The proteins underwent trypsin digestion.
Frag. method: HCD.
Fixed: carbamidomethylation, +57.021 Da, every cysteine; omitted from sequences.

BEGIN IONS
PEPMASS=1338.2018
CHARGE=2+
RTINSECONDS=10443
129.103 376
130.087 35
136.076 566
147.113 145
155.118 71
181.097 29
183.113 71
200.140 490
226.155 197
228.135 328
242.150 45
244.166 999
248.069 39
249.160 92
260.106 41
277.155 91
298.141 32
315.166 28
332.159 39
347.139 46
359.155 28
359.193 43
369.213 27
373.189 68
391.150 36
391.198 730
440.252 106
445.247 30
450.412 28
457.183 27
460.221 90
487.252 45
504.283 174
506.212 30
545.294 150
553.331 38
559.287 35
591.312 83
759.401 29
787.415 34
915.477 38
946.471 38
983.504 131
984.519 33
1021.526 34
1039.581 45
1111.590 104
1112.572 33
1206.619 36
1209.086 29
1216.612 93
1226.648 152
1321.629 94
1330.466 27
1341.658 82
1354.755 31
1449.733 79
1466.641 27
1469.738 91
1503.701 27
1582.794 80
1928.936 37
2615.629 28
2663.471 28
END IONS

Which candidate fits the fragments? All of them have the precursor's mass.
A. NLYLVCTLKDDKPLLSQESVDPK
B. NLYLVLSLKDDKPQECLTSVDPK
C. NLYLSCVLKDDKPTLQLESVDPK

Option C: NLYLSCVLKDDKPTLQLESVDPK. The matched b and y ions number 8 for A, 8 for B and 16 for C.

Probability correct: 99%
Peak labels: y1-H2O = 129.10 | y1-NH3 = 130.09 | immonium Y = 136.08 | y1 = 147.11 | a2 = 200.14 | y2-H2O = 226.16 | b2 = 228.14 | LQ internal = 242.15 | y2 = 244.17 | SC internal = 248.07 | LY-CO internal = 249.16 | CV internal = 260.11 | LY internal = 277.16 | SCV internal = 347.14 | KDD internal = 359.16 | y3 = 359.19 | b3-H2O = 373.19 | b3 = 391.20 | y4-H2O = 440.25 | LSCV internal = 460.22 | b4-NH3 = 487.25 | b4 = 504.28 | y5 = 545.29 | PTLQL internal = 553.33 | b5 = 591.31 | y7 = 787.42 | y8 = 915.48 | b8-NH3 = 946.47 | y10-H2O = 1111.59 | y10-NH3 = 1112.57 | b10 = 1206.62 | b21++ = 1216.61 | y11 = 1226.65 | b11 = 1321.63 | y12 = 1354.76 | b12 = 1449.73